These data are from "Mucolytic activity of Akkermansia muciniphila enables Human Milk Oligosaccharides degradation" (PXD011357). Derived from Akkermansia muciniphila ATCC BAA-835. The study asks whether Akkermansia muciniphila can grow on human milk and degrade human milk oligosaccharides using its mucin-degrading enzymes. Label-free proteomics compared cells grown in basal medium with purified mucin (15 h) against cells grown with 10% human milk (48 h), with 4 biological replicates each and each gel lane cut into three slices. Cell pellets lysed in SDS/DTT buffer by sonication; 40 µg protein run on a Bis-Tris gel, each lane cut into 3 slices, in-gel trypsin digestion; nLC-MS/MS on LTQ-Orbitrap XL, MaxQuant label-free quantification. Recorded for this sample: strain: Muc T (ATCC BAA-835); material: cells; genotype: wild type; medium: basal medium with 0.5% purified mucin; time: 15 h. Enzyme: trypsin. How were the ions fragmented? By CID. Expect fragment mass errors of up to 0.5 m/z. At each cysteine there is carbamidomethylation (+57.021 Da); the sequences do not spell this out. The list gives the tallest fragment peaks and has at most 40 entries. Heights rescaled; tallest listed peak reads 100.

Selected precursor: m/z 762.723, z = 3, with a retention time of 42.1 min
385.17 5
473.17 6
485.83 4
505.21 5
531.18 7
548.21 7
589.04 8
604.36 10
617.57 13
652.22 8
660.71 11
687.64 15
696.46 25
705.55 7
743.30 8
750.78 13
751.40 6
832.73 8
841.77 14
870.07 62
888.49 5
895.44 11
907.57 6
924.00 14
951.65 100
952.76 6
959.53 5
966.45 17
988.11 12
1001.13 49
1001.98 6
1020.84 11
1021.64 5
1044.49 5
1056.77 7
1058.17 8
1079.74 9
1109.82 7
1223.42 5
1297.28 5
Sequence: NGNVYPTHGLGPIAQYMNLAR (firm)
Monoisotopic mass: 2285.1375 Da
Backbone bonds with an ion: 13 of 20
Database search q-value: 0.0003
Source protein: Glycosyl hydrolase family 109 protein 1 (Amuc_0017, B2UL75)
Residues: 260-280
Organism: Akkermansia muciniphila
Measured neutral mass: 2285.147 Da
Explained peaks:
385.17 5 b4
473.17 6 y4
485.83 4 ?
505.21 5 ?
531.18 7 b5-NH3
548.21 7 b5
589.04 8 y10^2+
604.36 10 y5
617.57 13 y11^2+
652.22 8 ?
660.71 11 b13^2+
687.64 15 ?
696.46 25 b14^2+
705.55 7 ?
743.30 8 ?
750.78 13 ?
751.40 6 b15-H2O^2+
832.73 8 ?
841.77 14 b16^2+
870.07 62 y16^2+
888.49 5 ?
895.44 11 y7
907.57 6 b17^2+
924.00 14 ?
951.65 100 y17^2+
952.76 6 ?
959.53 5 ?
966.45 17 y8
988.11 12 ?
1001.13 49 y18^2+
1001.98 6 ?
1020.84 11 b19^2+
1021.64 5 ?
1044.49 5 ?
1056.77 7 b20^2+
1058.17 8 y19^2+
1079.74 9 y9
1109.82 7 ?
1223.42 5 ?
1297.28 5 ?